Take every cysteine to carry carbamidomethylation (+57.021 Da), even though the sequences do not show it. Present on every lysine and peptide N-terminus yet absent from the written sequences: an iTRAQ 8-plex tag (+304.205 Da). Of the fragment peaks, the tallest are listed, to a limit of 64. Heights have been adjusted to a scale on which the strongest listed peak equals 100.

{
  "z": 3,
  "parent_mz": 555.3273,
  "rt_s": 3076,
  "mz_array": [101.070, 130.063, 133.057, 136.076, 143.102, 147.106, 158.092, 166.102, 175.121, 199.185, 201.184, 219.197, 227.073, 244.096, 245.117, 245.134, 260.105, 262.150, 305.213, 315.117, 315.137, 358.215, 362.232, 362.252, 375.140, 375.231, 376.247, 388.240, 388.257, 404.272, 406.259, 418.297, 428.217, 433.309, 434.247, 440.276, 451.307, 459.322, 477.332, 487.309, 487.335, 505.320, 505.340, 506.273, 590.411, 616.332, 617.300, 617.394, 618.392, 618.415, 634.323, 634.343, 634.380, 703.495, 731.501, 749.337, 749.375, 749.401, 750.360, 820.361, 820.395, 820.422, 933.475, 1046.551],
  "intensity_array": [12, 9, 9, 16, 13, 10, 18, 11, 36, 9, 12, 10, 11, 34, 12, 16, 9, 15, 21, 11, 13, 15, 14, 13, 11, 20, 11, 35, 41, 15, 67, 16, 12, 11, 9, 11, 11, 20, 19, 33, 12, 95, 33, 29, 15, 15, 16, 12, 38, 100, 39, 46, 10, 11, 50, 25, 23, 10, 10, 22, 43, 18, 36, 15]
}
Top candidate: TVLLLADQMISR
Match confidence: 0.99
Alternatives: -
Mods: only the fixed ones
Elemental formula: C66[13C]7H130N19[15N]O21S
Mass error: -2.7 ppm
Stretches of unproven order: none
Fragment ions: 101.070 is imm Q, 158.092 is y1-NH3, 175.121 is y1, 260.105 is internal QM, 262.150 is y2, 305.213 is intact tag, 358.215 is y3-NH3, 375.231 is y3, 406.259 is b1, 477.332 is a2, 487.309 is b2-H2O, 505.320 is b2, 506.273 is y4, 590.411 is a3, 616.332 is y5-H2O, 617.300 is y5-NH3, 618.415 is b3, 634.343 is y5, 703.495 is a4, 731.501 is b4, 749.375 is y6, 820.395 is y7, 933.475 is y8, 1046.551 is y9

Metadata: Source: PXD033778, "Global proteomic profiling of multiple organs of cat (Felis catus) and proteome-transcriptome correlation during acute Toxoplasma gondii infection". Material from Felis catus was analysed. Recorded for this sample: time: 7 days post-infection. Proteolytic enzyme: trypsin. Measurements were performed with TripleTOF 5600 as the instrument.